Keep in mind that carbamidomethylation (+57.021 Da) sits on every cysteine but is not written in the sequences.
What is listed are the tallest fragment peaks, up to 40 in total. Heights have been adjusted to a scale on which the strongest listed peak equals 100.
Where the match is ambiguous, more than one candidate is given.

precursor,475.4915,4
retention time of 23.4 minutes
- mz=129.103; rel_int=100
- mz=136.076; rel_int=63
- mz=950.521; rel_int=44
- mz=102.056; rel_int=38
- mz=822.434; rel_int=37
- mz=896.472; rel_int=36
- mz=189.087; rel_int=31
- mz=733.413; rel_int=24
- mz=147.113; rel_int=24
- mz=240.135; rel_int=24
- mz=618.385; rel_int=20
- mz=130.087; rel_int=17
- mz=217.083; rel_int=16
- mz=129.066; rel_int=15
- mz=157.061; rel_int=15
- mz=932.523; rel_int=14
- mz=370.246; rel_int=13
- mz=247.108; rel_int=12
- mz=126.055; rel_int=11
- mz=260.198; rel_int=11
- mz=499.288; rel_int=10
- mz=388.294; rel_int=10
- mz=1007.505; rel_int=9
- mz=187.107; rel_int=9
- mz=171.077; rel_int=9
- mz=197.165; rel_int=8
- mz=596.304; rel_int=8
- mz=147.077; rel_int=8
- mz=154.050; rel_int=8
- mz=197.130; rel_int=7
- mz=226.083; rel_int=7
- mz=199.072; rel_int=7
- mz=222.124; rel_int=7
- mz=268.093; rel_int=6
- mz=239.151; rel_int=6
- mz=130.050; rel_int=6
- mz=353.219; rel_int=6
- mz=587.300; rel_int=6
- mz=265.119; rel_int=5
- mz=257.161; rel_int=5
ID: KQIENSSSEYDTEKLK (prob. 99%)
Mods: none
Precursor error: +5.3 ppm
Intensity explained: 67%
Bonds covered: 9 of 15
Protein: Chaperonin GroEL (groEL, A0AA87TFM2)
Observed mass: 1897.937 Da
Order not fixed by the main ion series: K1-Q2, N5-E9, T12-E13
Annotation:
  102.056 imm(E)
  129.103 y1-18
  130.087 y1-17
  136.076 imm(Y)
  147.113 y1
  189.087 SE-28 internal
  199.072 SE-18 internal
  217.083 SE internal
  239.151 b2-18
  240.135 b2-17
  257.161 b2
  260.198 y2
  353.219 b3-17
  370.246 b3
  388.294 y3
  499.288 b4
  596.304 b5-17
  618.385 y5
  733.413 y6
  896.472 y7
  1007.505 y8-18

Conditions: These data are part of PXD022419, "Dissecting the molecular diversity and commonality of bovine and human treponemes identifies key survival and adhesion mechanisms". Conditions of this sample: organism: Treponema sp. T19; material: cell pellet. Enzymatic digestion was performed using trypsin. These spectra were measured on Q Exactive.